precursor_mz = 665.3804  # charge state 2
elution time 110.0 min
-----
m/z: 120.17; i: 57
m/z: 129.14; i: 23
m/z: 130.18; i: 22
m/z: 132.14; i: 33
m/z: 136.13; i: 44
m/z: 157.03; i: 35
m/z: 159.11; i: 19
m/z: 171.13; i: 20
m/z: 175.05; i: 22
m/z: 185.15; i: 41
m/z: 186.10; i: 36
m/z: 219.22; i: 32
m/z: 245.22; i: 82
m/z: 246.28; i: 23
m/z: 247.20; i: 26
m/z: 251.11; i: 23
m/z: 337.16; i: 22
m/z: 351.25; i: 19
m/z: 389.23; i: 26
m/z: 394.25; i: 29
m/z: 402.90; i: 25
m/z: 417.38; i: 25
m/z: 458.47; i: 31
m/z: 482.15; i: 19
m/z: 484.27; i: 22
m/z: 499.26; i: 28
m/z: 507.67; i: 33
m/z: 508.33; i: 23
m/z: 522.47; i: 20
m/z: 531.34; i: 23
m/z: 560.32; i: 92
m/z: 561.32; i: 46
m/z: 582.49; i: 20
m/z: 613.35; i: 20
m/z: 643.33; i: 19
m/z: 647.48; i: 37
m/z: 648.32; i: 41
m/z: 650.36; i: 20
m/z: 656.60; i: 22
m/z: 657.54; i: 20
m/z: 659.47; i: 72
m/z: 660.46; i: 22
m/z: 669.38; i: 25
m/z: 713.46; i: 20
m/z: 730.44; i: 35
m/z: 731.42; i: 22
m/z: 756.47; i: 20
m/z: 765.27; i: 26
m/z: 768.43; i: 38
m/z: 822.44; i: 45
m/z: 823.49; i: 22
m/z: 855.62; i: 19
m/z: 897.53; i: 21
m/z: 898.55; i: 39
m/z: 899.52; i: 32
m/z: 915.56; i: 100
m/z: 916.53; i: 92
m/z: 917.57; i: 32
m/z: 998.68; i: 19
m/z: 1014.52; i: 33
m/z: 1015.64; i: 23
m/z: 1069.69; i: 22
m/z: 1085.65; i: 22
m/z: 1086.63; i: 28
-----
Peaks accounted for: y1 = 132.14; y2 = 245.22; b2 = 247.20; b4 = 417.38; b5 = 531.34; b6 = 659.47; b7 = 730.44; b9 = 915.56; b10 = 1014.52; b11 = 1085.65; b7-NH3 = 713.46; b9-H2O = 897.53; a2 = 219.22; a4 = 389.23; prec-H2O^2 = 656.60; b6 isotope = 660.46; b7 isotope = 731.42; b10 isotope = 1015.64
Possible identities:
  FVGINQAGQVALL 99%
Calculated mass: 1328.7452 Da | Mass error: +0.8 ppm | Explained intensity: 31% | Cleavages seen: 9 of 12 | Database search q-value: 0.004 | Peptide ends: one end was not made by the enzyme

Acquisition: Enzyme used for proteolysis: trypsin. Instrument: Orbitrap Fusion, HCD. Low-resolution MS/MS; allow 0.5 m/z on fragment masses.